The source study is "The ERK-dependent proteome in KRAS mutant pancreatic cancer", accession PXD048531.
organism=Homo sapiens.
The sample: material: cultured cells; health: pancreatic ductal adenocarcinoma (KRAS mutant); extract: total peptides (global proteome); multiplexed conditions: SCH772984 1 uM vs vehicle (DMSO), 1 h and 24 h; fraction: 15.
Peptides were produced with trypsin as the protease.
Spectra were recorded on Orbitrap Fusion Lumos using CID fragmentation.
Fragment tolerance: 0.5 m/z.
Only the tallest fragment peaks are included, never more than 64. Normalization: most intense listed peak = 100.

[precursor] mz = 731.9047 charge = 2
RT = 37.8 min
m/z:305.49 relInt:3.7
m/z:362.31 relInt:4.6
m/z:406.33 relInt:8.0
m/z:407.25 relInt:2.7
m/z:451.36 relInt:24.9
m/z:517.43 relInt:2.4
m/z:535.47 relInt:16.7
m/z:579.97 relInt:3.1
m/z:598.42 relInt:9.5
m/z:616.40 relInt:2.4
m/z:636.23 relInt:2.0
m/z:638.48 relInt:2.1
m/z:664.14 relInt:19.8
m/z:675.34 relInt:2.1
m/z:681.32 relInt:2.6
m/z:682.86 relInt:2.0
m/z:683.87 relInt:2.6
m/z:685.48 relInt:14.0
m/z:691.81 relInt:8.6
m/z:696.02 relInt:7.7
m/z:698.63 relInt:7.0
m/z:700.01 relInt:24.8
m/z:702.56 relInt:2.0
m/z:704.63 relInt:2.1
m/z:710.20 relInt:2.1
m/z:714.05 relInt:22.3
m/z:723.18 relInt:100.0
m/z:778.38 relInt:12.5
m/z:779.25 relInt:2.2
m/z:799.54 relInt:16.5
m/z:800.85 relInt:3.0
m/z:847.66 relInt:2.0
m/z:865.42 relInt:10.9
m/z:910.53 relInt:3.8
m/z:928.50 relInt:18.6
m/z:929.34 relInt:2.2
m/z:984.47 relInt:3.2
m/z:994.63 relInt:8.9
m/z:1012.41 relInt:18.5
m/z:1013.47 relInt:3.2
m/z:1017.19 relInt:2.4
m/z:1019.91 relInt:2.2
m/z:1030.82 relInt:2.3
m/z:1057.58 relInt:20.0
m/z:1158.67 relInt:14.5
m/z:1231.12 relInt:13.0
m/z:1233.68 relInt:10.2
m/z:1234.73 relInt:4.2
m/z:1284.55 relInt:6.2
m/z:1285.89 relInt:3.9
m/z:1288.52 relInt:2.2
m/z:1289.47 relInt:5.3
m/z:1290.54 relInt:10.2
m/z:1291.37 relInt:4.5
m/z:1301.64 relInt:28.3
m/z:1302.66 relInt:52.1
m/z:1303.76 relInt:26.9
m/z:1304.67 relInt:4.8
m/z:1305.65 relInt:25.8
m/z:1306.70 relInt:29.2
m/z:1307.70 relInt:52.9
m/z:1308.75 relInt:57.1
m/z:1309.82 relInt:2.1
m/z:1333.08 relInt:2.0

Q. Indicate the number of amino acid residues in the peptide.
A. Residues: 7.

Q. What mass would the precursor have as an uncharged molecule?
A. Result 1461.795 Da; calc: (m/z − 1.00728) × 2.

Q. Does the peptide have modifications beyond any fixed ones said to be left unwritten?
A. Yes. To report: a TMTpro tag on the N-terminus and a TMTpro tag on K7.

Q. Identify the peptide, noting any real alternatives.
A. (tmtpro)-TEENSFK(tmtpro) (99%)

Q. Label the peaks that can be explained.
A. 451.36 = y1 | 598.42 = y2 | 685.48 = y3 | 799.54 = y4 | 928.50 = y5 | 1057.58 = y6 | 406.33 = b1 | 535.47 = b2 | 778.38 = b4 | 865.42 = b5 | 1012.41 = b6 | 910.53 = y5-18 | 517.43 = b2-18 | 994.63 = b6-18 | 723.18 = p-18^2 | 407.25 = b1 iso1 | 779.25 = b4 iso1 | 929.34 = y5 iso1 | 1013.47 = b6 iso1

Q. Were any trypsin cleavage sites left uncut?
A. None.

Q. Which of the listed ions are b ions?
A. b1, b2, b4, b5 and b6.

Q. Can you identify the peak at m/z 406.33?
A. The ion b1 accounts for m/z 406.33: the first residue (T), charge 1+.